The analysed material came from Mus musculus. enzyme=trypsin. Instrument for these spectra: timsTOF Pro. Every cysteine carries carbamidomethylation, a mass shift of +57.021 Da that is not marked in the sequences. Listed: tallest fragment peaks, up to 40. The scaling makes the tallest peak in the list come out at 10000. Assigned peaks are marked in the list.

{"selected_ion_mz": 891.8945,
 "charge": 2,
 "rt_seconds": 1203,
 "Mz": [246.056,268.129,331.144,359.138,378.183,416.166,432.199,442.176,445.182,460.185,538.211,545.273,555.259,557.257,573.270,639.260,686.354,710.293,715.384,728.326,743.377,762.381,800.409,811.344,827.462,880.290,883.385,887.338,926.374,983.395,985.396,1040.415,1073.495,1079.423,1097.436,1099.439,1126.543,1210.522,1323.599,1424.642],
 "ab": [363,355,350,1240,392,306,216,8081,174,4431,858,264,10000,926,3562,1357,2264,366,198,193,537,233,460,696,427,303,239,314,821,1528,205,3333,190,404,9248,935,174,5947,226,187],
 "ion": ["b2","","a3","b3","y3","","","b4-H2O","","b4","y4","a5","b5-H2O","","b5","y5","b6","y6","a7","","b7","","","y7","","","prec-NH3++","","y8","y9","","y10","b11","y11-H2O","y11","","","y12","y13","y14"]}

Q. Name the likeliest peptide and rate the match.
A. (fo)-GCITIIGGGDTATCCAK
Match probability: 90%
Competing matches: nothing close